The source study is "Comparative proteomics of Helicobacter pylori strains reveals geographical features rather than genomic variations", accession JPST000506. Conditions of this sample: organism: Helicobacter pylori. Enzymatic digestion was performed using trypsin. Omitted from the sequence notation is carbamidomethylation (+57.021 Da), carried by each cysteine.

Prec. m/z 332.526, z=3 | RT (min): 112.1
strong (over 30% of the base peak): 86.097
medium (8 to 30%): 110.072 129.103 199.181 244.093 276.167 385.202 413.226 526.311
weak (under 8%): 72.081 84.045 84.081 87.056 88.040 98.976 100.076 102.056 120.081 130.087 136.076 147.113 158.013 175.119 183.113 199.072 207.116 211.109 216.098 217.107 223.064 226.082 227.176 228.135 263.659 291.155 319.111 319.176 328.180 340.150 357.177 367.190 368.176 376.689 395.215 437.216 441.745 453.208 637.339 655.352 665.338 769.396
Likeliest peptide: LINEIHTR
Conf.: near certain
Matched intensity: 80% | Cleavages seen: 7 of 7 | Order not shown by the fragments: none
Fragment assignments: y1 (175.119); y2 (276.167); y3 (413.226); y3++ (207.116); y4 (526.311); y4++ (263.659); y5 (655.352); y5++ (328.180); y6 (769.396); y6++ (385.202); y7++ (441.745); b2 (227.176); y3-H2O (395.215); y5-H2O (637.339); y5-H2O++ (319.176); y6-NH3++ (376.689); a2 (199.181); int. NE-CO (216.098); int. NE-H2O (226.082); int. IN (228.135); int. NE (244.093); int. INE (357.177); Imm-E-H2O (84.045); Imm-L/I (86.097); Imm-N (87.056); Imm-E (102.056); Imm-H (110.072)